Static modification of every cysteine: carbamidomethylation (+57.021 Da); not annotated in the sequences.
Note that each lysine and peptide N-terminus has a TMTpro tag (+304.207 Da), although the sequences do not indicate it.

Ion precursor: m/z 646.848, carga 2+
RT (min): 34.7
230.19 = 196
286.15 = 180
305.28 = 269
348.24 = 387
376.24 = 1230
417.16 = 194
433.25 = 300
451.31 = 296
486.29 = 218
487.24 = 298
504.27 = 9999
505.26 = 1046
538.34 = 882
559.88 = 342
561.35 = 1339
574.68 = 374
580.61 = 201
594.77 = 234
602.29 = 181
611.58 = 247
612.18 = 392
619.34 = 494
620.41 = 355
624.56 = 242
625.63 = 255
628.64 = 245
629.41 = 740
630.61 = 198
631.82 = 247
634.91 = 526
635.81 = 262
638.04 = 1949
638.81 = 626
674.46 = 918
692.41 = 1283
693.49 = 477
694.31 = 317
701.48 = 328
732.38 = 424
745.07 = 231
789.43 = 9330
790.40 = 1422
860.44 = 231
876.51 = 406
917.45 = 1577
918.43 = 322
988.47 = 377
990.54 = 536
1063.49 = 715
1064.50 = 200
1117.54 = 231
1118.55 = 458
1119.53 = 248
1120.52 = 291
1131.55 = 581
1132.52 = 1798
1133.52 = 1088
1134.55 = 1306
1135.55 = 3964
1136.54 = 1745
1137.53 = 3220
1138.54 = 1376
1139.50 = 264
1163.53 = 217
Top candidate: AGQLDSNQR (prob. 99%)
Formula: C46[13C]7H90N16[15N]2O19
Calculated monoisotopic mass: 1291.6805 Da
Cleavages seen: 8 of 8
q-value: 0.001
Taxon: Homo sapiens
Neutral mass: 1291.681 Da
Peak annotations:
y2-NH3	286.15
a1	348.24
b1	376.24
y3	417.16
b2	433.25
y4-H2O	486.29
y4-NH3	487.24
y4	504.27
y4 M+1	505.26
b3	561.35
y5-NH3	602.29
y5	619.34
prec-H2O++	638.04
b4	674.46
y6	732.38
b5	789.43
b5 M+1	790.40
y7	860.44
b6	876.51
y8	917.45
y8 M+1	918.43
b7	990.54
b8	1118.55
b8 M+1	1119.53

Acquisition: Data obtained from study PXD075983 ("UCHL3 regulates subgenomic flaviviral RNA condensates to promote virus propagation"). Organism of origin: Homo sapiens. Conditions of this sample: strain: HEK293; material: streptavidin pulldown of cell lysate; extract: biotinylated proteins (BASU proximity labelling, streptavidin enrichment); mixed conditions: ZIKV sfRNA-BoxB or control RNA motif, Zika virus or mock infection. The digesting enzyme was trypsin. Instrument used: Q Exactive HF. Fragmentation used: CID. Expect fragment mass errors of up to 0.5 m/z.